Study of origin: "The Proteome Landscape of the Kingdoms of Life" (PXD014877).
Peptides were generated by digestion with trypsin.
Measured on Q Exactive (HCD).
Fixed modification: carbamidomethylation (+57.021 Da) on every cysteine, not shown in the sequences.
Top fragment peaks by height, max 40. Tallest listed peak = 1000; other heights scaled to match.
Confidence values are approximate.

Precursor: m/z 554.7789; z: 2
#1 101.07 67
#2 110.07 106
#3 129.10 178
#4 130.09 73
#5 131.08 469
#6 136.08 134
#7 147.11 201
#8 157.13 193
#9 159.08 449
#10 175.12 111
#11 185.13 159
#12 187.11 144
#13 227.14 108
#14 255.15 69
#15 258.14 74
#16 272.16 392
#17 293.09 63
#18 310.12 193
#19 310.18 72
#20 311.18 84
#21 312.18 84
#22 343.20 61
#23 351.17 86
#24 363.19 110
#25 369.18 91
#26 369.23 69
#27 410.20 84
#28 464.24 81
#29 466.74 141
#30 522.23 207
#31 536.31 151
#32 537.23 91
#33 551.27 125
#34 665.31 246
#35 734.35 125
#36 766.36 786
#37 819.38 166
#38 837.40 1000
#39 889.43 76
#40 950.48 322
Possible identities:
* SALATNSTSEK, probability 99%
Calculated monoisotopic mass: 1107.5408 Da; Error: +2.2 ppm; Share of listed intensity explained: 71%; Bond coverage: 8 of 10; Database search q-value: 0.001; From protein: Platelet endothelial cell adhesion molecule (PECAM1, A0A8V1AN16); Species: Gallus gallus; Precursor neutral mass: 1107.543 Da
Fragment matches: 129.10 y1-H2O | 130.09 y1-NH3 | 131.08 a2 | 147.11 y1 | 157.13 int(AL-CO) | 159.08 b2 | 185.13 int(AL) | 258.14 y2-H2O | 272.16 b3 | 343.20 b4 | 363.19 y3 | 410.20 y8-H2O 2+ | 464.24 y4 | 466.74 y9-H2O 2+ | 551.27 y5 | 665.31 y6 | 766.36 y7 | 819.38 y8-H2O | 837.40 y8 | 950.48 y9